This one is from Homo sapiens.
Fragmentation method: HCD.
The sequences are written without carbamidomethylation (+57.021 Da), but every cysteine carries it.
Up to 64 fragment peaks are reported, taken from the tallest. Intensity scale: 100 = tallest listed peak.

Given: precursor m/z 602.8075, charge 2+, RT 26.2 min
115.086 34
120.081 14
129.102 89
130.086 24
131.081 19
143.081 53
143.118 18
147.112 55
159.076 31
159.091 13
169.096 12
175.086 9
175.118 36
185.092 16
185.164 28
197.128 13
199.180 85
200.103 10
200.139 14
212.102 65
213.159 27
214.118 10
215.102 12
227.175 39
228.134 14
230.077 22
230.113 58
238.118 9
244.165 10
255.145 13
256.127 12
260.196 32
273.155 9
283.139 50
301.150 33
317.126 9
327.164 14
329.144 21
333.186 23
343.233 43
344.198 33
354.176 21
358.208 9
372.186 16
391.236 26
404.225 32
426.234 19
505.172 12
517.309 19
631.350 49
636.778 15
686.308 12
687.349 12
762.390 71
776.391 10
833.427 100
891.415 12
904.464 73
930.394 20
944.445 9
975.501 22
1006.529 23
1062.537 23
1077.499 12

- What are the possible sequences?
  - AASAAAMNLASAR (prob. 99%)

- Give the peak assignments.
  115.09 [a2], 131.08 [int AS-CO], 143.08 [b2], 159.08 [int AS], 175.12 [y1], 200.14 [int NL-CO], 212.10 [b3-H2O], 214.12 [int AAA], 228.13 [int NL], 230.11 [b3], 273.16 [a4], 283.14 [b4-H2O], 301.15 [b4], 317.13 [int AMN], 333.19 [y3], 354.18 [b5-H2O], 372.19 [b5], 404.23 [y4], 517.31 [y5], 631.35 [y6], 762.39 [y7], 833.43 [y8], 904.46 [y9], 975.50 [y10], 1062.54 [y11]

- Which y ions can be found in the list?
  y1, y3, y4, y5, y6, y7, y8, y9, y10 and y11.